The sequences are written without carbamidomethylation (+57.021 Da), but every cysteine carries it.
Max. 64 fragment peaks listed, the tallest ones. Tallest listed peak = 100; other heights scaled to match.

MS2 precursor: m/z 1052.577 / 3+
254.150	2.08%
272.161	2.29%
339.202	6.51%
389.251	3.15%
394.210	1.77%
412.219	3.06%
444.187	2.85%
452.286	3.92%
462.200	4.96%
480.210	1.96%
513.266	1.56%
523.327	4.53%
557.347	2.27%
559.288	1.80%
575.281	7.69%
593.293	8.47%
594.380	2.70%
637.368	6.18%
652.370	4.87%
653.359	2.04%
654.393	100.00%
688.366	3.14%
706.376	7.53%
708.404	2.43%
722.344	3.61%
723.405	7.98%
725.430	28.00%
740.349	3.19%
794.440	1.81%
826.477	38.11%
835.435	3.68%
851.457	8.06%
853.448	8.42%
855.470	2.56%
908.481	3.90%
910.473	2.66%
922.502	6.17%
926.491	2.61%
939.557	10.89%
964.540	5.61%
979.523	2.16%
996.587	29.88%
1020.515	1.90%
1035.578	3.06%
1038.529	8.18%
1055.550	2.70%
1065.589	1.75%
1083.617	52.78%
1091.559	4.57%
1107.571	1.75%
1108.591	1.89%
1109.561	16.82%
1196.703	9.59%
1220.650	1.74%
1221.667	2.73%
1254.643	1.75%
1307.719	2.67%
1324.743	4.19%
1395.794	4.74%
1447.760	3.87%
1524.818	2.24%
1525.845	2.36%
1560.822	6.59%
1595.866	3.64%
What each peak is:
y3 +TLR 389.251
y5 +PA 557.347
y6 +P 654.393
y7 +A 725.430
y8 +T 826.477
y9 +L 939.557
y10 +G 996.587
y11 +S 1083.617
y12 +I 1196.703
y13 +Q 1324.743
y14 +A 1395.794
y16 +AE 1595.866
b3 +ISA 272.161
b6 +YSA 593.293
b7 +L 706.376
b8 +F 853.448
b9 +G 910.473
b10 +Q 1038.529
b11 +A 1109.561
b14 +PIQ 1447.760
b15 +L 1560.822
y6-NH3 637.368
y7-NH3 708.404
y13-NH3 1307.719
b3-H2O 254.150
b6-H2O 575.281
b7-H2O 688.366
b8-H2O 835.435
b10-H2O 1020.515
b11-H2O 1091.559
int. PIQ 339.202
int. PIQL 452.286
int. PIQLA 523.327
int. PIQLAE 652.370
Hits:
#1 ISAYSALFGQAPIQLAEAQISGLTAPPATLR (confidence 99%)
Elemental formula: C143H231N37O43 | Calculated monoisotopic mass: 3154.7026 Da | Bond coverage: 20 of 30 | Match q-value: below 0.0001 | Protein match: Probable acetate kinase (SMACR_04303, A0A8S8ZY34) | Location: 38-68 | Organism: Sordaria macrospora | Residues the ladder does not order: I1-A3, Y4-A6, P12-Q14, A16-E17, P27-A28, T29-R31

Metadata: Taxonomy: Sordaria macrospora. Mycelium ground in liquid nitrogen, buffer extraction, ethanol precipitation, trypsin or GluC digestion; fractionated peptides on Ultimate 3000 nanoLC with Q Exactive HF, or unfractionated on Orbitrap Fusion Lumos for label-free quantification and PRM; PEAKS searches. Experimental condition: strain: R19027 (wild type); genotype: wild type; genome: PRJNA391581; material: mycelium; time: 7 days; medium: BMM liquid medium; method: trypsin digestion, pH 8. Proteins were subjected to digestion with trypsin.